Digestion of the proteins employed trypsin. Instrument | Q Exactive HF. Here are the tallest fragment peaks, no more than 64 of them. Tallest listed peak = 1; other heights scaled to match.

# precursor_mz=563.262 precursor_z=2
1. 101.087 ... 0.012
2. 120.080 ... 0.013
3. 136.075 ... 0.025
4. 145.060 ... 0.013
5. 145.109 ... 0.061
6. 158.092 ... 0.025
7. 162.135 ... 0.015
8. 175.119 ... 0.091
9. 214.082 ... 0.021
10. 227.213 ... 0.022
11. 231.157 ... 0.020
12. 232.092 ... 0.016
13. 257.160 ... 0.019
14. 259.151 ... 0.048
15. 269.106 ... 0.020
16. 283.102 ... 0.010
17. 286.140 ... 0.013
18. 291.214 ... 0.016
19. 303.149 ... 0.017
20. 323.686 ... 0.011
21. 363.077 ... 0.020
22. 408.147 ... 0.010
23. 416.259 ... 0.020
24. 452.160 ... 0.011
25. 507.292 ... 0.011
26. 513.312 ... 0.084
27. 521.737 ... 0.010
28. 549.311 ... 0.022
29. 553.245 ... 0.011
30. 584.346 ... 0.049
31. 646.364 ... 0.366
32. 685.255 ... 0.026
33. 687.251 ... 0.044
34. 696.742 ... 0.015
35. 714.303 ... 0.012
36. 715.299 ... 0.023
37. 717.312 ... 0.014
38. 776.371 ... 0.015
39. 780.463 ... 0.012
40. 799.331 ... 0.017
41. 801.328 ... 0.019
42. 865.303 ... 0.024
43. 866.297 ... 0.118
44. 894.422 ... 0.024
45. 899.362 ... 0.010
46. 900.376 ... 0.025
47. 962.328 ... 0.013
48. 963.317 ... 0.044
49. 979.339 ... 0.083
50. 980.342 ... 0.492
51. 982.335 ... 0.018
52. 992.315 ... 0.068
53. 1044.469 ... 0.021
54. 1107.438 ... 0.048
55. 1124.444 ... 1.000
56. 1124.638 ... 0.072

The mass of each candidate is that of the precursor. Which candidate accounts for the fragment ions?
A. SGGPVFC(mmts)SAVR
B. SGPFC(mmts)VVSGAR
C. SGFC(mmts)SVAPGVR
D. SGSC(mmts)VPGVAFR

SGSC(mmts)VPGVAFR (D).

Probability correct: 99%
Annotated peaks: 120.08: imm. F, 145.06: b2, 158.09: y1-NH3, 175.12: y1, 214.08: b3-H2O, 232.09: b3, 323.69: y6^2+, 363.08: b4-H2O, 549.31: y5, 646.36: y6, 894.42: y8